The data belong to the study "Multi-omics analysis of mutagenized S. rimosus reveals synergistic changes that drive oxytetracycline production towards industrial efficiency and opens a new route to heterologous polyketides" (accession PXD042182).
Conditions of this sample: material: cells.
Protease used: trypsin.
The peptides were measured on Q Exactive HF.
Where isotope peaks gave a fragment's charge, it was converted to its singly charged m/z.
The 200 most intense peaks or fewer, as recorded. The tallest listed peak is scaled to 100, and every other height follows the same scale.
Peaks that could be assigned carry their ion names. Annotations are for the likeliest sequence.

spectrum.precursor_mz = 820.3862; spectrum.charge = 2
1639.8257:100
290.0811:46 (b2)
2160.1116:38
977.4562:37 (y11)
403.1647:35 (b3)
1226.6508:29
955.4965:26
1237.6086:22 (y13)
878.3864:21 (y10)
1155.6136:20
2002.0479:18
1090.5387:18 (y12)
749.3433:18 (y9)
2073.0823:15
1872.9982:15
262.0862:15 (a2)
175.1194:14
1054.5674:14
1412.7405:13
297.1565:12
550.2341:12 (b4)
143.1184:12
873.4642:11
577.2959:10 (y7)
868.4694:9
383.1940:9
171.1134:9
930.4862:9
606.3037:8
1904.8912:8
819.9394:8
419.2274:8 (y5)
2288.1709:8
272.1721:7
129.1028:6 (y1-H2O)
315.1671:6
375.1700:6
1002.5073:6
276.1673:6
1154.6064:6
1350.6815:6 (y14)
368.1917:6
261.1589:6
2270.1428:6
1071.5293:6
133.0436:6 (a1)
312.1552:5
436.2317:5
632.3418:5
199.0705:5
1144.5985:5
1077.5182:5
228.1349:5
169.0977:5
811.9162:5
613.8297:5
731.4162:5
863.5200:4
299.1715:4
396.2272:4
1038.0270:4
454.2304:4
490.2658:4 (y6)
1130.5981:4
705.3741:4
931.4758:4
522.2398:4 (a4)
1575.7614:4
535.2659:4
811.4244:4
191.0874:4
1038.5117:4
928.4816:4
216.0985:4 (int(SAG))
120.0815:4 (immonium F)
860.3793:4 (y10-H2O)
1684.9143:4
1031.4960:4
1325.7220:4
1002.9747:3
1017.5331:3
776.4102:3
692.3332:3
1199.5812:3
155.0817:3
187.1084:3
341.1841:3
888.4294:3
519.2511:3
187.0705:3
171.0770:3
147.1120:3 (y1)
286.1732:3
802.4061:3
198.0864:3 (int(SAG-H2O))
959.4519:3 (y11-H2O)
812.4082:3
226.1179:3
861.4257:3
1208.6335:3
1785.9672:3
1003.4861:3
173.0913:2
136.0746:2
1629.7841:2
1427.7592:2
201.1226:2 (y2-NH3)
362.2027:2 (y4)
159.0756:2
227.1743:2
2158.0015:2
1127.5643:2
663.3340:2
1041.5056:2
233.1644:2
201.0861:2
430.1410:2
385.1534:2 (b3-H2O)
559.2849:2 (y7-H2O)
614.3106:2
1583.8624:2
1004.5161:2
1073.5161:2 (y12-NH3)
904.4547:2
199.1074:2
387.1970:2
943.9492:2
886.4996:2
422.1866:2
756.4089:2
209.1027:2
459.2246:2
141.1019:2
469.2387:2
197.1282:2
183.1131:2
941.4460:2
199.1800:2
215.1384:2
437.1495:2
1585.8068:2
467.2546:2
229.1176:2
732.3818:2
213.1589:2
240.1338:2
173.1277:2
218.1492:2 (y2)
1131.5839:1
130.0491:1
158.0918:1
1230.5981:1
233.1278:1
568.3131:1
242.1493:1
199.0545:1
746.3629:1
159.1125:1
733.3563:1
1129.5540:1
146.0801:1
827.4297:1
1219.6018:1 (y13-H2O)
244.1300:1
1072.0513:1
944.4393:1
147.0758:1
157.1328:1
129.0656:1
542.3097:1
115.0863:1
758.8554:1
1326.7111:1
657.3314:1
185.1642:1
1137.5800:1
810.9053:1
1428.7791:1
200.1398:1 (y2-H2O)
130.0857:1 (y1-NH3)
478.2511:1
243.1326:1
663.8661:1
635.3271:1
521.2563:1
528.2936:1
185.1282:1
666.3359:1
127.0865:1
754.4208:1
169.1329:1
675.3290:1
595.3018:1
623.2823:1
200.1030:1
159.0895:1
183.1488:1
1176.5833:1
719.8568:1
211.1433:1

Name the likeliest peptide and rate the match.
{"C(+57.02)EIFIVEGDSAGGSAK": "confident, 99%"}

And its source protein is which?
DNA gyrase subunit B (gyrBR2, A0ABY3Z3I6), residues 463 to 478.